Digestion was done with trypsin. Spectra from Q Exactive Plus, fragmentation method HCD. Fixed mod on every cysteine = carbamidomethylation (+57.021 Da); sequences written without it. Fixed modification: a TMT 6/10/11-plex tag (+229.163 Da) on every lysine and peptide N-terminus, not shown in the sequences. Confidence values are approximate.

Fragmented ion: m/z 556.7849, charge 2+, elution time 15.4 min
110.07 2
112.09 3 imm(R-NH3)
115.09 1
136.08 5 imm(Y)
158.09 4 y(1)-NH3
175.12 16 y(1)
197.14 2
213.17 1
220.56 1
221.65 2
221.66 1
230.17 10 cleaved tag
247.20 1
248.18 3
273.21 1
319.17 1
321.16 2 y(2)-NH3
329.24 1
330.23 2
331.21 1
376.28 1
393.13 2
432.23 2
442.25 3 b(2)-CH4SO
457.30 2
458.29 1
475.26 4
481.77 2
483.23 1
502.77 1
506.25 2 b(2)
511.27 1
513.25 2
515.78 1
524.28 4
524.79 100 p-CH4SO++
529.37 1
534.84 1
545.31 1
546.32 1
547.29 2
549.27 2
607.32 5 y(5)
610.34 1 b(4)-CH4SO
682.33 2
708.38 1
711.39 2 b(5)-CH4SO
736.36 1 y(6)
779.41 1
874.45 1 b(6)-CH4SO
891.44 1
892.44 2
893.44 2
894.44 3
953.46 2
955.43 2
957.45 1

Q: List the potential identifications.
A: M[+15.9949]EPATYR (prob. 98%)

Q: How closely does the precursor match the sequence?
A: The deviation from the calculated m/z of 556.7840 is +1.6 ppm.